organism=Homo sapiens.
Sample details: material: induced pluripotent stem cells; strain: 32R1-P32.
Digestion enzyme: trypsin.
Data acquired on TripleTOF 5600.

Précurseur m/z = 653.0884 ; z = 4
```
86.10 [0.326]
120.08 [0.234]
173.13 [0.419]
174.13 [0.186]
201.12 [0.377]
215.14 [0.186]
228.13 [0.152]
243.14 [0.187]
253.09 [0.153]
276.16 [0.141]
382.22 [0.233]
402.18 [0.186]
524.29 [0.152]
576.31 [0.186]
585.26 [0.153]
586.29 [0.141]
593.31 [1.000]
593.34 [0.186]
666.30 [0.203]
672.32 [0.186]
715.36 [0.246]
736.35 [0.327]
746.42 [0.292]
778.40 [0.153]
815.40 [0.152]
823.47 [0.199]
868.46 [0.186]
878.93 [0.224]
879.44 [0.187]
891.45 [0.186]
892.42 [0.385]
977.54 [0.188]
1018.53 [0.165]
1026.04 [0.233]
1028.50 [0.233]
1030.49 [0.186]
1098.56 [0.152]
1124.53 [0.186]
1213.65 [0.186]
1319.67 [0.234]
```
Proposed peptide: SLSASLWSLTHLTALHLSDNSLSR, 60%; another sequence or form, 40%
Measured neutral mass: 2608.324 Da
Fragment matches:
```
86.10 [0.326] [imm. L/I]
120.08 [0.234] [unassigned]
173.13 [0.419] [a2]
174.13 [0.186] [unassigned]
201.12 [0.377] [b2]
215.14 [0.186] [unassigned]
228.13 [0.152] [unassigned]
243.14 [0.187] [unassigned]
253.09 [0.153] [unassigned]
276.16 [0.141] [unassigned]
382.22 [0.233] [unassigned]
402.18 [0.186] [unassigned]
524.29 [0.152] [unassigned]
576.31 [0.186] [y5]
585.26 [0.153] [unassigned]
586.29 [0.141] [unassigned]
593.31 [1.000] [unassigned]
593.34 [0.186] [unassigned]
666.30 [0.203] [unassigned]
672.32 [0.186] [unassigned]
715.36 [0.246] [unassigned]
736.35 [0.327] [unassigned]
746.42 [0.292] [unassigned]
778.40 [0.153] [unassigned]
815.40 [0.152] [unassigned]
823.47 [0.199] [unassigned]
868.46 [0.186] [unassigned]
878.93 [0.224] [unassigned]
879.44 [0.187] [unassigned]
891.45 [0.186] [y8]
892.42 [0.385] [unassigned]
977.54 [0.188] [unassigned]
1018.53 [0.165] [unassigned]
1026.04 [0.233] [y18++]
1028.50 [0.233] [unassigned]
1030.49 [0.186] [unassigned]
1098.56 [0.152] [unassigned]
1124.53 [0.186] [unassigned]
1213.65 [0.186] [unassigned]
1319.67 [0.234] [unassigned]
```